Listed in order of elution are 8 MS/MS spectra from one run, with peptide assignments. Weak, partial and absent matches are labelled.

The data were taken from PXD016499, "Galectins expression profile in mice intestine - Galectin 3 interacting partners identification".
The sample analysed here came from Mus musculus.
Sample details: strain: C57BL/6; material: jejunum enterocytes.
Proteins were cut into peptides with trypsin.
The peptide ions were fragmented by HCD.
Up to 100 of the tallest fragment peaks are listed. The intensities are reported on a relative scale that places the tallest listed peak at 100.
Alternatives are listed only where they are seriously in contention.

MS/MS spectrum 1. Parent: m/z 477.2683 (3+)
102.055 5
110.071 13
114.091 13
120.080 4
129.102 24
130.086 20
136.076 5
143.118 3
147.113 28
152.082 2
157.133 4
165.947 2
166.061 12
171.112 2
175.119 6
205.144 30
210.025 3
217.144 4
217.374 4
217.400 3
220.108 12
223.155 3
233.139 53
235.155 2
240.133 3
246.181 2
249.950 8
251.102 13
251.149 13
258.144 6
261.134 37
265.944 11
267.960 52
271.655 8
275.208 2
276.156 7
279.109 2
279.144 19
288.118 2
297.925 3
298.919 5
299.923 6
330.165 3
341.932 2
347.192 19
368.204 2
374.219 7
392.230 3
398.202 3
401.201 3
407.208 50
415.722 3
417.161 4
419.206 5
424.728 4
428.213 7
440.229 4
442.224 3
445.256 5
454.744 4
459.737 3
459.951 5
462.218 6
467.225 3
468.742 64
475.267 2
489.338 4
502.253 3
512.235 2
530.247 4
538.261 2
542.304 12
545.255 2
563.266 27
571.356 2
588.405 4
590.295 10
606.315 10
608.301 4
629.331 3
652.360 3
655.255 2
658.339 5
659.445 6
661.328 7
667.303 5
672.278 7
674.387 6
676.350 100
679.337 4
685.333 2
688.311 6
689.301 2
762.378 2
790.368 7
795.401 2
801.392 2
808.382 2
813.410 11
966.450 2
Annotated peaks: 147.11 = y1, 275.21 = y2, 489.34 = y4, 588.41 = y5, 659.45 = y6, 171.11 = b1, 258.14 = b2, 672.28 = b6, 129.10 = y1-H2O, 130.09 = y1-NH3, 240.13 = b2-H2O, 655.26 = b6-NH3, 143.12 = a1
Top hit: [Acetyl]-KSPDSDVAVTLKK
Posterior probability: 0.20
Alternative assignments: K[Acetyl]SPDSDVAVTLKK (confidence 0.15)
Observed mass: 1428.783 Da

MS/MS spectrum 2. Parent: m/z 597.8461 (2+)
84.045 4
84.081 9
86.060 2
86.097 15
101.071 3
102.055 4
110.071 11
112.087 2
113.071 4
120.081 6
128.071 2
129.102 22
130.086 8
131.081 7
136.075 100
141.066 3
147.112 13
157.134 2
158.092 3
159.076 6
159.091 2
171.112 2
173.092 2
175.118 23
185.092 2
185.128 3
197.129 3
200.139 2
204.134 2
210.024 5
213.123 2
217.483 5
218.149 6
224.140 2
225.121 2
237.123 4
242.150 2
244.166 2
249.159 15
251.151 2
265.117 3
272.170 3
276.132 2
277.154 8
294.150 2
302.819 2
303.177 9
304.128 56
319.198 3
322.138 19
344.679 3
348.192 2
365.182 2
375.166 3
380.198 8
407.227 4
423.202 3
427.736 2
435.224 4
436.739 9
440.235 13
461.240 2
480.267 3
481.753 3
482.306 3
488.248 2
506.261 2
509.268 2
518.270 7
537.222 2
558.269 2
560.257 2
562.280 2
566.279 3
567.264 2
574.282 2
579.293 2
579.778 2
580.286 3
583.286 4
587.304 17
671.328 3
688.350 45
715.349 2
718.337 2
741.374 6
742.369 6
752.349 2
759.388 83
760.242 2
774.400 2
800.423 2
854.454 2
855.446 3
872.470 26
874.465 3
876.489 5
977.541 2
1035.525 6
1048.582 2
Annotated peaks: 147.11 = y1, 218.15 = y2, 319.20 = y3, 213.12 = b2, 482.31 = b4, 876.49 = b8, 977.54 = b9, 1048.58 = b10, 129.10 = y1-H2O, 130.09 = y1-NH3, 200.14 = y2-H2O, 348.19 = y7-H2O²⁺, 480.27 = b9-H2O²⁺, 185.13 = a2, 84.05 = Imm-E-H2O, 84.08 = Imm-K-NH3, 86.10 = Imm-L/I, 102.06 = Imm-E, 112.09 = Imm-R-NH3
Top hit: [Delta:H(2)C(2)]-VSIRPAPETAK
Posterior probability: 0.35
Observed mass: 1193.678 Da

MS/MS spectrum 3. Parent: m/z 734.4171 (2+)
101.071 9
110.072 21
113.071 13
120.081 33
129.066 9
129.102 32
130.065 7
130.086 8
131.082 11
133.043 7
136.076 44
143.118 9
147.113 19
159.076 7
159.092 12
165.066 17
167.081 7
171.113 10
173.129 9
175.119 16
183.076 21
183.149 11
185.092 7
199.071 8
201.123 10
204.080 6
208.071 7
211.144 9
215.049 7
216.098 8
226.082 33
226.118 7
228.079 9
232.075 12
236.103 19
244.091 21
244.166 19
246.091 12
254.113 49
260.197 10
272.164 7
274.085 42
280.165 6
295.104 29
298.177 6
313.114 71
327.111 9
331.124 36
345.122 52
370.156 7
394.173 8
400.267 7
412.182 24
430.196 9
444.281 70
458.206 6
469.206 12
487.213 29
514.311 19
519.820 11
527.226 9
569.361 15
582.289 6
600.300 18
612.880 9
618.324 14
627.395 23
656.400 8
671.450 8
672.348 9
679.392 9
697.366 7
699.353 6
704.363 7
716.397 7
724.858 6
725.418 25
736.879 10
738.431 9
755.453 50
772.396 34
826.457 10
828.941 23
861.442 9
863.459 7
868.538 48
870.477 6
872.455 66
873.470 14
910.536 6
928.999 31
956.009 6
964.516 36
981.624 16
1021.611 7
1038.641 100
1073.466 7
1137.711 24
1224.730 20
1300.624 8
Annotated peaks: 147.11 = y1, 244.17 = y2, 400.27 = y3, 514.31 = y4, 627.40 = y5, 755.45 = y6, 868.54 = y7, 981.62 = y8, 1038.64 = y9, 519.82 = y9²⁺, 1137.71 = y10, 569.36 = y10²⁺, 1224.73 = y11, 612.88 = y11²⁺, 656.40 = y12²⁺, 244.09 = b2, 331.12 = b3, 430.20 = b4, 487.21 = b5, 600.30 = b6, 129.10 = y1-H2O, 130.09 = y1-NH3, 738.43 = y6-NH3, 1021.61 = y9-NH3, 226.08 = b2-H2O, 313.11 = b3-H2O, 412.18 = b4-H2O, 469.21 = b5-H2O, 582.29 = b6-H2O, 129.07 = a1, 216.10 = a2, 725.42 = precursor-H2O²⁺, 143.12 = GL-CO internal, 171.11 = GL internal, 101.07 = Imm-Q
Top hit: [Acetyl]-NSSVGLIQLNRPK
Posterior probability: 0.85
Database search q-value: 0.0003
Observed mass: 1466.820 Da

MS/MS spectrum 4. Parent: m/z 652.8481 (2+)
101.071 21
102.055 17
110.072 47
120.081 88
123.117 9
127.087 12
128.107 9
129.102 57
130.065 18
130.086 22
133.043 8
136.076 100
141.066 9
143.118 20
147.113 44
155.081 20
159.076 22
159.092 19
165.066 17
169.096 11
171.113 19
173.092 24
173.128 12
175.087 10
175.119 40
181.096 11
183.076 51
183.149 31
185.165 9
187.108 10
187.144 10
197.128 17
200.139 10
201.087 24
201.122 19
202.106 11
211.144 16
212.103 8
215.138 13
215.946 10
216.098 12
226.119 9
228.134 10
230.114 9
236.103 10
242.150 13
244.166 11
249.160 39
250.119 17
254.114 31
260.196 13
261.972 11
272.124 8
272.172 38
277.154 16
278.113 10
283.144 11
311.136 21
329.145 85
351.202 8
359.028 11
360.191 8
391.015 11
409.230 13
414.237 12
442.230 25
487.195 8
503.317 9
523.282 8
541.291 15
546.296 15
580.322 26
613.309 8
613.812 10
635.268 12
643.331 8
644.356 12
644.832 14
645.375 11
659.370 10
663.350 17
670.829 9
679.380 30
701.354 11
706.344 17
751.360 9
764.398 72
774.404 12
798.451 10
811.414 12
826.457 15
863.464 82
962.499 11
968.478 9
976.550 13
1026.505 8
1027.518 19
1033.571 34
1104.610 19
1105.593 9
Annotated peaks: 147.11 = y1, 260.20 = y2, 503.32 = y5, 663.35 = y6, 764.40 = y7, 863.46 = y8, 976.55 = y9, 1033.57 = y10, 1104.61 = y11, 201.09 = b2, 272.12 = b3, 329.15 = b4, 442.23 = b5, 129.10 = y1-H2O, 130.09 = y1-NH3, 183.08 = b2-H2O, 254.11 = b3-H2O, 311.14 = b4-H2O, 523.28 = b6-H2O, 173.09 = a2, 414.24 = a5, 216.10 = SAG internal, 242.15 = AGL internal, 133.04 = Imm-C(cam)
Top hit: [Acetyl]-ASAGLVTC[Carbamidomethyl]GSVLK
Posterior probability: 0.85
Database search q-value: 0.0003
Observed mass: 1303.682 Da

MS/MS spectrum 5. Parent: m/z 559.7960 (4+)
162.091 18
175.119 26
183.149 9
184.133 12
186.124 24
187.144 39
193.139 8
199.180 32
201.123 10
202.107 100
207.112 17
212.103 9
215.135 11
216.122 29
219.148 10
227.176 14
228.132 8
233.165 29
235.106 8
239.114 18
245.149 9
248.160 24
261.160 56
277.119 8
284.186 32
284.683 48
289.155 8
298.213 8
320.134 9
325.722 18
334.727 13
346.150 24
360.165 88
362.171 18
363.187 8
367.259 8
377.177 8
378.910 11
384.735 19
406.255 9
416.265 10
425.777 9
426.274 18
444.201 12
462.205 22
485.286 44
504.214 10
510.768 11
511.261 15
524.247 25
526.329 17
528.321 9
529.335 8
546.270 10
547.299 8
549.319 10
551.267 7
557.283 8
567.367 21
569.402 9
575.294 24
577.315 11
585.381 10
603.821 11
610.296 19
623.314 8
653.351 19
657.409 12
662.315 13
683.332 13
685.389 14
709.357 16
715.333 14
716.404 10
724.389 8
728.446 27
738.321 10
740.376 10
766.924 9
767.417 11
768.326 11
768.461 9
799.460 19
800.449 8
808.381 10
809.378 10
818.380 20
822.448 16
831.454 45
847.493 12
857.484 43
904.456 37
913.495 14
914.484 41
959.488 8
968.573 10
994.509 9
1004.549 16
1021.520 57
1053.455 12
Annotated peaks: 248.16 = y2, 363.19 = y3, 577.32 = y5, 724.39 = y6, 1021.52 = y9, 511.26 = y9²⁺, 603.82 = y11²⁺, 653.35 = y12²⁺, 766.92 = y15²⁺, 831.45 = y16²⁺, 462.21 = b5, 575.29 = b6, 818.38 = b9, 822.45 = y16-H2O²⁺, 444.20 = b5-H2O, 557.28 = b6-H2O, 547.30 = a6
Top hit: [Acetyl]-AHGPGLEGGLVGKPAEFTIDTK
Posterior probability: 0.80
Observed mass: 2235.155 Da

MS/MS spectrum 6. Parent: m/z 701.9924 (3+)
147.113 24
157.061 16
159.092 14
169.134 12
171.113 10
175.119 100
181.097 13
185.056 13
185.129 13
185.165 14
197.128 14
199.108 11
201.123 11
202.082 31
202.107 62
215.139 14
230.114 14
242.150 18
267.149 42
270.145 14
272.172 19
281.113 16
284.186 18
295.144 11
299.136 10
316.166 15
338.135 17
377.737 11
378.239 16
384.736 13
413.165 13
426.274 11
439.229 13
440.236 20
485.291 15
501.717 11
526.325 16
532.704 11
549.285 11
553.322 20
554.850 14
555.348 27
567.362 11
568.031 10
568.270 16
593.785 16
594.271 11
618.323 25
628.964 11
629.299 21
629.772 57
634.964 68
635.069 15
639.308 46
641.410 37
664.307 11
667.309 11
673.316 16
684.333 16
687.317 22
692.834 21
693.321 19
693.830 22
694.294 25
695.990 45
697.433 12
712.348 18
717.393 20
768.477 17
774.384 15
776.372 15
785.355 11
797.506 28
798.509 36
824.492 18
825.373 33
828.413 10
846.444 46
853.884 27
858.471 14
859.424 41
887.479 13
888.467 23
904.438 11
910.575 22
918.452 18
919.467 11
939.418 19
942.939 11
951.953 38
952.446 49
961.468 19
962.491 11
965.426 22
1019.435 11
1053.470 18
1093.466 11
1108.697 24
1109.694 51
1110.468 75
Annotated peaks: 175.12 = y1, 618.32 = y5, 717.39 = y6, 846.44 = y7, 961.47 = y8, 785.36 = y13²⁺, 853.88 = y14²⁺, 951.95 = y16²⁺, 634.96 = y16³⁺, 202.08 = b2, 299.14 = b3, 629.77 = b11²⁺, 694.29 = b12²⁺, 965.43 = b17²⁺, 828.41 = y7-H2O, 942.94 = y16-H2O²⁺, 185.06 = b2-NH3, 695.99 = precursor-H2O³⁺, 952.45 = y16²⁺ M+1
Top hit: SNPVHEIQSLDEVTNLDR plus a calcium ion in place of two protons (+37.947 Da), site not determined
Posterior probability: 0.90
Observed mass: 2102.955 Da

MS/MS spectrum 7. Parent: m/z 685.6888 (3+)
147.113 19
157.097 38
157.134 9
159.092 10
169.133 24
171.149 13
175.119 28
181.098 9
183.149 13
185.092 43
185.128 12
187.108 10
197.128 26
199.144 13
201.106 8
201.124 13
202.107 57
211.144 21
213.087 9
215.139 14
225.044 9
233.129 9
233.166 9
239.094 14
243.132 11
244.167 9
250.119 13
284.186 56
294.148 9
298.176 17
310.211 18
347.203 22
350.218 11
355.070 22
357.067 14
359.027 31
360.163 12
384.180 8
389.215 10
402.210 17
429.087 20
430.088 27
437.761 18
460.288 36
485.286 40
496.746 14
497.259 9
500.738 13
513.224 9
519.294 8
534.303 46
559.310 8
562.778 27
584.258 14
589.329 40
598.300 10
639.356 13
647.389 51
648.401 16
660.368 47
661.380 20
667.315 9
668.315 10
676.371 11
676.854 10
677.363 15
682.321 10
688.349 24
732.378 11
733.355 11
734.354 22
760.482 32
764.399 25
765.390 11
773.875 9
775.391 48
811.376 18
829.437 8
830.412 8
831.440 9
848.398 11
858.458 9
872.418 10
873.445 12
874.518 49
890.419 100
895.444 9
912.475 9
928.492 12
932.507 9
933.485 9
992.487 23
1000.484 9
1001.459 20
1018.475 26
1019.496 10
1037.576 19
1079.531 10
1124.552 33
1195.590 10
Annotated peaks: 175.12 = y1, 347.20 = y3, 460.29 = y4, 589.33 = y5, 660.37 = y6, 775.39 = y7, 890.42 = y8, 1018.48 = y9, 185.09 = b2, 298.18 = b3, 534.30 = b5, 647.39 = b6, 874.52 = b8, 437.76 = b8²⁺, 1037.58 = b9, 519.29 = b9²⁺, 872.42 = y8-H2O, 1001.46 = y9-NH3, 500.74 = y9-H2O²⁺, 157.10 = a2, 350.22 = IVH internal
Top hit: [Delta:H(2)C(2)]-SAIVHLINYQDDAELATR
Posterior probability: 0.70
Observed mass: 2054.045 Da

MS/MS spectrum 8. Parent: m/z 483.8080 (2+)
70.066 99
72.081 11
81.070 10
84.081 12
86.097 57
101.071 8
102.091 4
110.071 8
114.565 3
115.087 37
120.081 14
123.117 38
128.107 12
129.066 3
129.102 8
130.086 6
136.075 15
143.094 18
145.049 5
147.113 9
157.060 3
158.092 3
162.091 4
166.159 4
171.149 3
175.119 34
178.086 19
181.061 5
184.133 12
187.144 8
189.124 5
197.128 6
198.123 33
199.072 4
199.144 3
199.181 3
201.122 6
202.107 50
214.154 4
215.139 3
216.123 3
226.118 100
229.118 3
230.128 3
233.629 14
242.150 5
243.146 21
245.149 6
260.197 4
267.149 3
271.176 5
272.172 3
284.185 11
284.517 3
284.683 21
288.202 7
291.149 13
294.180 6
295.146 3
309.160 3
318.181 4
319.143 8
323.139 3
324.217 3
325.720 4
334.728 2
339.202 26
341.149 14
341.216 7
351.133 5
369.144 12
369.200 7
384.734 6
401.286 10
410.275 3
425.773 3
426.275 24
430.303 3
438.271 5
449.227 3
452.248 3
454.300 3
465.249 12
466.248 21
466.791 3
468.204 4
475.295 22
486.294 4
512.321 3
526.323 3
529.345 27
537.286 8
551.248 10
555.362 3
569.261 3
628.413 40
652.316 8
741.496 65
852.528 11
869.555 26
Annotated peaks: 175.12 = y1, 288.20 = y2, 401.29 = y3, 529.35 = y4, 628.41 = y5, 741.50 = y6, 869.56 = y7, 226.12 = b2, 339.20 = b3, 438.27 = b4, 158.09 = y1-NH3, 271.18 = y2-NH3, 512.32 = y4-NH3, 852.53 = y7-NH3, 198.12 = a2, 410.28 = a4, 475.30 = precursor-NH3²⁺, 214.15 = QL-CO internal, 242.15 = QL internal, 341.22 = QLV internal, 454.30 = LVQI internal, 70.07 = Imm-P, 72.08 = Imm-V, 86.10 = Imm-L/I, 101.07 = Imm-Q
Top hit: PQLVQILR
Posterior probability: 0.98
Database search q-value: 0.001
Observed mass: 965.601 Da